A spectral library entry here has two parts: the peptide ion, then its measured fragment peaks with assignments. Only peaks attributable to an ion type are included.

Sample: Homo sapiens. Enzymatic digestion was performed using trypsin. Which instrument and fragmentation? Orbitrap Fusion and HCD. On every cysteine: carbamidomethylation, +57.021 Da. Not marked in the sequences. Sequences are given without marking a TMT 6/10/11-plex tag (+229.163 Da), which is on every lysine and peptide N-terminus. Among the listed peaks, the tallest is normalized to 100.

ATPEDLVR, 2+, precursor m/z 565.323
peak_mz=158.091, rel_int=4, ion=y(1)-NH3
peak_mz=175.118, rel_int=32, ion=y(1)
peak_mz=230.170, rel_int=100, ion=tag ion
peak_mz=257.161, rel_int=5, ion=y(2)-NH3
peak_mz=273.212, rel_int=5, ion=a(1)
peak_mz=301.206, rel_int=10, ion=b(1)
peak_mz=342.126, rel_int=4, ion=int(PED)
peak_mz=374.260, rel_int=3, ion=a(2)
peak_mz=387.270, rel_int=26, ion=y(3)
peak_mz=402.255, rel_int=12, ion=b(2)
peak_mz=628.346, rel_int=4, ion=b(4)
peak_mz=728.392, rel_int=10, ion=y(6)
peak_mz=743.376, rel_int=35, ion=b(5)
peak_mz=829.439, rel_int=3, ion=y(7)
peak_mz=856.461, rel_int=11, ion=b(6)
Certainty: almost certain

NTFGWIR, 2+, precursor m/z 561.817
peak_mz=120.080, rel_int=20, ion=F immonium
peak_mz=158.092, rel_int=21, ion=y(1)-NH3
peak_mz=159.091, rel_int=62, ion=W immonium
peak_mz=175.119, rel_int=85, ion=y(1)
peak_mz=230.170, rel_int=100, ion=tag ion
peak_mz=271.175, rel_int=17, ion=y(2)-NH3
peak_mz=288.204, rel_int=6, ion=y(2)
peak_mz=316.219, rel_int=7, ion=a(1)
peak_mz=344.212, rel_int=15, ion=b(1)
peak_mz=417.264, rel_int=9, ion=a(2)
peak_mz=445.255, rel_int=16, ion=b(2)
peak_mz=531.304, rel_int=7, ion=y(4)
peak_mz=592.329, rel_int=16, ion=b(3)
peak_mz=649.349, rel_int=59, ion=b(4)
peak_mz=678.378, rel_int=8, ion=y(5)
peak_mz=779.411, rel_int=12, ion=y(6)
peak_mz=807.436, rel_int=30, ion=a(5)
peak_mz=835.431, rel_int=27, ion=b(5)
Certainty: almost certain